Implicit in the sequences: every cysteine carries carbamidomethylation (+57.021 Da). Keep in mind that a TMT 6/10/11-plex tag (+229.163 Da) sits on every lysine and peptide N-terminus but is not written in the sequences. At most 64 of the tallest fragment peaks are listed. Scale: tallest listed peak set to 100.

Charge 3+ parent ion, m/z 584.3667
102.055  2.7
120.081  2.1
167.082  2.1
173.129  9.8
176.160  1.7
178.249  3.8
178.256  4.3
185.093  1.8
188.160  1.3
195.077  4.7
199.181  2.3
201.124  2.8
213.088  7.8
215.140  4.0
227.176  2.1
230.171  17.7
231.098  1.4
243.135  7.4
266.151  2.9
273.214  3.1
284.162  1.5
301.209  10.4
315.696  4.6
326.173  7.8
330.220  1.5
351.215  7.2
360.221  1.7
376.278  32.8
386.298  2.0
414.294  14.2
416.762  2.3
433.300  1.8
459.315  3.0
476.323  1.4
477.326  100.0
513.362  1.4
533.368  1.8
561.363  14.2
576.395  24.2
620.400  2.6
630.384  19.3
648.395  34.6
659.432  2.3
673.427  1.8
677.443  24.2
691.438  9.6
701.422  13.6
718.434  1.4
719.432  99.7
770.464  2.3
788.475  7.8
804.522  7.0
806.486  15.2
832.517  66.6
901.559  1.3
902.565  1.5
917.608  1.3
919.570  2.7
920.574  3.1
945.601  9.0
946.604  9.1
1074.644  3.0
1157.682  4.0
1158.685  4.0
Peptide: ALFSALLETVTK - almost certain
Modifications: only the fixed ones | Elemental formula: C76[13C]8H141N15[15N]2O22 | Calculated mass: 1750.0646 Da | Mass error: +7.8 ppm | Explained intensity: 91% | Cleavages seen: 11 of 11 | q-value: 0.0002 | Protein's organism: Desulfitobacterium hafniense | Neutral mass: 1750.078 Da | Residues whose order the peaks leave open: none
Annotation:
mz,ion
102.055,imm(E)
120.081,imm(F)
173.129,internal TV-CO
199.181,internal LL-CO
201.124,internal TV
213.088,internal ET-H2O
215.140,internal LE-CO
227.176,internal LL
230.171,whole tag
231.098,internal ET
243.135,internal LE
273.214,a1
301.209,b1
330.220,y4-H2O 2+
376.278,y1
386.298,a2
414.294,b2
459.315,y2-H2O
477.326,y2
533.368,a3
561.363,b3
576.395,y3
620.400,a4
630.384,b4-H2O
648.395,b4
659.432,y4-H2O
677.443,y4
691.438,a5
701.422,b5-H2O
719.432,b5
788.475,y5-H2O
804.522,a6
806.486,y5
832.517,b6
901.559,y6-H2O
917.608,a7
919.570,y6
920.574,y6 iso1
945.601,b7
946.604,b7 iso1
1074.644,b8
1157.682,b9-H2O
1158.685,b9-H2O iso1

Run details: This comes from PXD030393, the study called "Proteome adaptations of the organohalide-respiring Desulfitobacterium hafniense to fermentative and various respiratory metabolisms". Sampled organism(s): Desulfitobacterium hafniense DCB-2. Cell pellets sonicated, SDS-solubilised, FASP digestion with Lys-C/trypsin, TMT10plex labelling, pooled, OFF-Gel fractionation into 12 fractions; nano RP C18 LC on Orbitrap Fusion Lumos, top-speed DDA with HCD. Sample details: strain: DCB-2; material: cells; extract: OFF-Gel peptide fraction; fraction: 07. Enzyme used for proteolysis: trypsin. Acquisition details: instrument Orbitrap Fusion Lumos, fragmentation HCD.